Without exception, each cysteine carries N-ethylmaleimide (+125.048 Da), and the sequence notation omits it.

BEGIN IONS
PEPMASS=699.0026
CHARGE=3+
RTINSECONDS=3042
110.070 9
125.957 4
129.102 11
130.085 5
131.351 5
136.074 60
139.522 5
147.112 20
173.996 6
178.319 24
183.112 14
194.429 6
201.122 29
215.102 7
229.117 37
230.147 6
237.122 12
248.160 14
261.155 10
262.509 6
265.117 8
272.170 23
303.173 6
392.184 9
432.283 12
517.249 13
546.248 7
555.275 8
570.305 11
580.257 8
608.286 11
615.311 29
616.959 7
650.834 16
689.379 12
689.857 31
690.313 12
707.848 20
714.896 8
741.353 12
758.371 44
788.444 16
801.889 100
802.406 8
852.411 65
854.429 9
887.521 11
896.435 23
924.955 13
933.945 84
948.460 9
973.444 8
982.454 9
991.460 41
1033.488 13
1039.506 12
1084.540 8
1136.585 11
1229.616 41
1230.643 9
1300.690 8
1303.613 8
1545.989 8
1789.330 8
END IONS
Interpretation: LDYTSTNAPVHGYEDALTK [99%]
Modifications: none | Calculated monoisotopic mass: 2093.9906 Da | Explained intensity: 66% | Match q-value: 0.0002 | Measured neutral mass: 2093.986 Da
Labelled peaks: 801.89 y15++; 933.95 y17++; 852.41 y16++; 136.07 Imm-Y; 758.37 y14++; 991.46 y18++; 1229.62 y11; 229.12 b2; 201.12 a2; 615.31 y11++; 896.44 y8; 707.85 y13++; 147.11 y1; 650.83 y12++; 248.16 y2; 517.25 y9++; 1033.49 y9; 237.12 internal YT-CO; 432.28 y4; 129.10 y1-H2O; 982.45 y18-H2O++; 392.18 b3; 110.07 Imm-H; 265.12 internal YT; 580.26 b5; 230.15 y2-H2O; 130.09 y1-NH3

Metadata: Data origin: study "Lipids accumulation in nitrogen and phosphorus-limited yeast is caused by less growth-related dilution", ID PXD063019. Species in the dataset: Yarrowia lipolytica and Rhodotorula toruloides. Sample conditions: strain: IFO0880; material: cells; method: label-free data-dependent acquisition, Orbitrap Fusion Lumos. The protease used was trypsin. MS2 fragmentation method: HCD.